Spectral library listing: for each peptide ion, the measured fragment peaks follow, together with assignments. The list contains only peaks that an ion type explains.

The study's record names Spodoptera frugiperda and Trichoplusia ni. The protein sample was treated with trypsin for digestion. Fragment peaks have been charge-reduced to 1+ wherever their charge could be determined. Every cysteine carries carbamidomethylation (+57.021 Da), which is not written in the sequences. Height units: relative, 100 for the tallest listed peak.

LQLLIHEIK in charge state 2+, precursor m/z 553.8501
[110.071, 93] imm H / [129.102, 68] y1-H2O
[130.086, 33] y1-NH3 / [147.113, 57] y1
[214.154, 12] a2 / [225.123, 36] b2-NH3
[242.150, 100] b2 / [260.197, 25] y2
[355.234, 24] b3 / [362.182, 14] internal IHE-H2O
[364.233, 12] internal LIH / [371.233, 14] y3-H2O
[380.192, 44] internal IHE / [477.318, 12] internal LLIH
[493.276, 29] internal LIHE / [526.298, 45] y4
[639.383, 24] y5 / [752.467, 23] y6
[865.551, 39] y7
Estimated probability: 0.99